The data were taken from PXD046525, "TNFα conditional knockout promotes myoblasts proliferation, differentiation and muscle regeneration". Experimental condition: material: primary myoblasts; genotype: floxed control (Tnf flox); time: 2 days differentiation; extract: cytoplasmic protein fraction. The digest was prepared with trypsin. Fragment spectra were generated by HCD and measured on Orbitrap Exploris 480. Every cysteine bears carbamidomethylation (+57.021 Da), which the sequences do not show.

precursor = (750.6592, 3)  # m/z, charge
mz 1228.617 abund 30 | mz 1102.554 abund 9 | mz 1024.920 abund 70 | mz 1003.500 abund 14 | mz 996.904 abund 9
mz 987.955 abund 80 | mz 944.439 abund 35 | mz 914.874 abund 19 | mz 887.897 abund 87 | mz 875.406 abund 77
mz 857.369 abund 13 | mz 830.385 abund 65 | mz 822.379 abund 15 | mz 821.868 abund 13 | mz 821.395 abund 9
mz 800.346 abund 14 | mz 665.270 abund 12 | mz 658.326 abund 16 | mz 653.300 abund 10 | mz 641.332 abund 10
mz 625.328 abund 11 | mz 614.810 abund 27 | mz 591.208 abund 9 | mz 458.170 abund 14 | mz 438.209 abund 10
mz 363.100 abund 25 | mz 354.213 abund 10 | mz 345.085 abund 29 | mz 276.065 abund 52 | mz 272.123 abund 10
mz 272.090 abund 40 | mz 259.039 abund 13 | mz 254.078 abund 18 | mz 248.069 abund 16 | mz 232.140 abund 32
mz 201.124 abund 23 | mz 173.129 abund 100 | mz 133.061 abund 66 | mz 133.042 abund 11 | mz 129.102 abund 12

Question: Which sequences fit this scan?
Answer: DCSLDCPSSPQKPLCASDGR
Conf.: 99%
Alternative assignments: none found

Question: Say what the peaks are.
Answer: y2 (232.140) | y6 (665.270) | y8 (875.406) | y8++ (438.209) | y9 (1003.500) | y11 (1228.617) | y11++ (614.810) | y12++ (658.326) | y15++ (830.385) | y16++ (887.897) | y17++ (944.439) | y18++ (987.955) | b2 (276.065) | b3 (363.100) | b5 (591.208) | y15-NH3++ (821.868) | b3-H2O (345.085) | b4-H2O (458.170) | a2 (248.069) | int SL-CO (173.129) | int SL (201.124) | int PSS (272.123) | int PQK (354.213) | int PSSPQK (625.328) | immonium C(cam) (133.042)

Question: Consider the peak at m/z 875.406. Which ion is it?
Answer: The ion y8 gives the peak at m/z 875.406; it corresponds to the last 8 residues (PLCASDGR), charge 1+.

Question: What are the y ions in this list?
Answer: y2, y6, y8, y9, y11, y12, y15, y16, y17 and y18.

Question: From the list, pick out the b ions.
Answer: b2, b3 and b5.

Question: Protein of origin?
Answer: SPARC-related modular calcium-binding protein 2 (Smoc2, Q8CD91), residues 39 to 58.